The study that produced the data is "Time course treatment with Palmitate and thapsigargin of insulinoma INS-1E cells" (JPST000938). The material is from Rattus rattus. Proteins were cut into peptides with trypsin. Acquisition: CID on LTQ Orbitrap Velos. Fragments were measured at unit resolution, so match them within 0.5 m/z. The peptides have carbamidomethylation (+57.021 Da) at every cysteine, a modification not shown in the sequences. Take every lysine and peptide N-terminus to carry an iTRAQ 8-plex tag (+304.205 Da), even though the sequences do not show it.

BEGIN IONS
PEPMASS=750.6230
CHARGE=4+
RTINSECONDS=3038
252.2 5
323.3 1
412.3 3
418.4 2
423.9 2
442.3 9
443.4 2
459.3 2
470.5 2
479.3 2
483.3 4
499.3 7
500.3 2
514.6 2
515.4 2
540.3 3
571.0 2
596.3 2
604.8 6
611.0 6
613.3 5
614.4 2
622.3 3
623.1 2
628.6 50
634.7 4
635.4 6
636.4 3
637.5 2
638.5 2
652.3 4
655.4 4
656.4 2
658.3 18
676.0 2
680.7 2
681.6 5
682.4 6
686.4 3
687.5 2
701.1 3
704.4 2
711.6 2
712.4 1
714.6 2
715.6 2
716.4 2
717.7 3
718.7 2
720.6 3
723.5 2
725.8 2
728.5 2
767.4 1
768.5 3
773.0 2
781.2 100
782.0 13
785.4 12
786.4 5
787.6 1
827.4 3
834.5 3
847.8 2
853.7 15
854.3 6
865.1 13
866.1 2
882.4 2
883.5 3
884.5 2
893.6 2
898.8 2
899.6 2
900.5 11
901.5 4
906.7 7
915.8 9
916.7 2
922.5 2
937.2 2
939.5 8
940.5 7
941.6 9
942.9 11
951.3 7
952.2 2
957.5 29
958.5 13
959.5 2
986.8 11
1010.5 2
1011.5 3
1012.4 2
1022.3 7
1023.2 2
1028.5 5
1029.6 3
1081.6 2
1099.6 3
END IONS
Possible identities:
- EAAGAAAASAEREAPATAAAGDGDNGPGLR [very high, 99%]
Modified residues: only the fixed ones
Molecular formula: C115[13C]7H199N40[15N]O47
Error: -0.6 ppm
Backbone bonds with an ion: 11 of 29
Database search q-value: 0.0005
From protein: protein acetyllysine N-acetyltransferase (Sirt1, A0A8I6AMW7)
Matched peaks:
442.3  y4
499.3  y5
613.3  y6
728.5  y7
785.4  y8
900.5  y9
957.5  y10
1028.5  y11
781.2  b14(2+)
865.1  b16(2+)
915.8  b17(2+)
986.8  b19(2+)
883.5  y9-NH3
939.5  y10-H2O
1011.5  y11-NH3
686.4  b5-H2O
899.6  b8-H2O
443.4  y4 M+1
500.3  y5 M+1
614.4  y6 M+1
786.4  y8 M+1
884.5  y9-NH3 M+1
901.5  y9 M+1
958.5  y10 M+1
1012.4  y11-NH3 M+1
1029.6  y11 M+1